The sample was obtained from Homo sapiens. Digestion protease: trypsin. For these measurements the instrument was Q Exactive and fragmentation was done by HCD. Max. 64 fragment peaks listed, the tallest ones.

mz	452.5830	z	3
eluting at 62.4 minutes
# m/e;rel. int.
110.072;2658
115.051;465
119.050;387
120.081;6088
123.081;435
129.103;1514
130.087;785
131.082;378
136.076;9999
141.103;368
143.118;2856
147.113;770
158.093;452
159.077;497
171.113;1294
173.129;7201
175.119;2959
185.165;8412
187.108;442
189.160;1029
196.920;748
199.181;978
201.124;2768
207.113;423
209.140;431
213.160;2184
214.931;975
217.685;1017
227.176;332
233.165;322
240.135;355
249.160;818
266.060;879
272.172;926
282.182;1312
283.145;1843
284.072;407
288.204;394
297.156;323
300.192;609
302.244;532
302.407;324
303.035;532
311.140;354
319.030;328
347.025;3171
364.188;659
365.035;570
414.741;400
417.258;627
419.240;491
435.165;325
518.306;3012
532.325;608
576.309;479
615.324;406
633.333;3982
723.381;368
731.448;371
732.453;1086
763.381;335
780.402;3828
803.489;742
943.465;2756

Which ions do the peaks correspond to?
- Imm-Y, 136.076
- a2, 185.165
- SL-28 internal, 173.129
- Imm-F, 120.081
- y4, 633.333
- y5, 780.402
- y3, 518.306
- y1, 175.119
- SL internal, 201.124
- y6, 943.465
- b2, 213.160
- YF-28 internal, 283.145
- b3-18, 282.182
- SLY internal, 364.188
- y2, 417.258
- b3, 300.192
- y1-17, 158.093
- VS internal, 187.108
- y4-18, 615.324
- YF internal, 311.140
- y5-17, 763.381

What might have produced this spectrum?
LVSLYFDTK[GG]R, high

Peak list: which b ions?
b2 and b3.

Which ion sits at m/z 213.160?
Identity of m/z 213.160: b2 - the first 2 residues (LV), charge 1+.